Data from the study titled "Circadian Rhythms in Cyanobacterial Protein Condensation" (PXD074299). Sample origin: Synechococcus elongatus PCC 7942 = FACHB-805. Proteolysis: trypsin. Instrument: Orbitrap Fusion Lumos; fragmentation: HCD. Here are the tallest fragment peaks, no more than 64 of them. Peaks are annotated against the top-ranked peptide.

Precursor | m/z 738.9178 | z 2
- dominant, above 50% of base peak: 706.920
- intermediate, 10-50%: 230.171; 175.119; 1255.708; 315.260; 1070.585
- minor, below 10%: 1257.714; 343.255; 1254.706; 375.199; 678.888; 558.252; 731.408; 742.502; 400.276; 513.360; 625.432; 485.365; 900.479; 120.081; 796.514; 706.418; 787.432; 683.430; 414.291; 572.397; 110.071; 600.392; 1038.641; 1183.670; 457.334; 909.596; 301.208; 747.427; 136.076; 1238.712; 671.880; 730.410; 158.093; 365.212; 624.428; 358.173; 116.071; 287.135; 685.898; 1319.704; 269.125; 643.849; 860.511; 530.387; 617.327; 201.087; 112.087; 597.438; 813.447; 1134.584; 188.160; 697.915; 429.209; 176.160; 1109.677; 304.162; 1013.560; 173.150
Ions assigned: 175.119 -> y1 +R; 304.162 -> y2 +E; 375.199 -> y3 +A; 617.327 -> y5 +LE; 730.410 -> y6 +I; 1134.584 -> y10; 343.255 -> b1 +(+229.16)-I; 400.276 -> b2 +G; 513.360 -> b3 +I; 600.392 -> b4 +S; 747.427 -> b5 +M(+15.99); 860.511 -> b6 +I; 158.093 -> y1-NH3; 287.135 -> y2-NH3; 358.173 -> y3-NH3; 813.447 -> y7-CH4SO; 900.479 -> y8-CH4SO; 1013.560 -> y9-CH4SO; 1070.585 -> y10-CH4SO; 683.430 -> b5-CH4SO; 796.514 -> b6-CH4SO; 909.596 -> b7-CH4SO; 1038.641 -> b8-CH4SO; 1109.677 -> b9-CH4SO; 1238.712 -> b10-CH4SO; 315.260 -> a1; 485.365 -> a3; 572.397 -> a4; 706.920 -> prec-CH4SO²⁺; 112.087 -> immonium R-NH3; 230.171 -> intact tag
Best candidate: (+229.16)-IGISM(+15.99)ILEAER (firm)
Calculated monoisotopic mass: 1475.8221 Da; Precursor mass error: -0.7 ppm; Matched intensity: 67%; Backbone bonds with an ion: 9 of 10; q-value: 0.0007; Taxon: Synechococcus elongatus; Precursor neutral mass: 1475.821 Da; Stretches of unproven order: L7-E8